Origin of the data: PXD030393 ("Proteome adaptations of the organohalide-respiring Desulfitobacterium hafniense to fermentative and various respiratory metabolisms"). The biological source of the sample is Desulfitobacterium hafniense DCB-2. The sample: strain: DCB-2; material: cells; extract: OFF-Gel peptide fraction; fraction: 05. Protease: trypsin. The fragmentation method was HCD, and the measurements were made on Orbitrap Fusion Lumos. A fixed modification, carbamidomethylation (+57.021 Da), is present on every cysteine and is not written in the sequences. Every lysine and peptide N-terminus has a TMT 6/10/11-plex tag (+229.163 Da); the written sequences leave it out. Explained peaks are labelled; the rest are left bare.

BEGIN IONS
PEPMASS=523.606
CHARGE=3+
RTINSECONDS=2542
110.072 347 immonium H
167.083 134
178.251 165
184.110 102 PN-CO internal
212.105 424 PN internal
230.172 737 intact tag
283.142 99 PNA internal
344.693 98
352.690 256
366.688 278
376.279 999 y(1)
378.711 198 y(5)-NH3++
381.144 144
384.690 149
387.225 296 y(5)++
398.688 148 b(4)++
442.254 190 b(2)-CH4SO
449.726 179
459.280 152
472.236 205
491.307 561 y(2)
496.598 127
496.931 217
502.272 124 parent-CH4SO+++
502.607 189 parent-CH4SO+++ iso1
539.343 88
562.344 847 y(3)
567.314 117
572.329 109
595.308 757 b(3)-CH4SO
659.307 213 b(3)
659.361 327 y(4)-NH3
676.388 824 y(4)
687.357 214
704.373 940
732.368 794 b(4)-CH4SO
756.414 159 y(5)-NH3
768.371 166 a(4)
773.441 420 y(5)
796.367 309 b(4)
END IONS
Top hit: M(+15.99)EH(+15.99)HPNADK
Reliability: 70%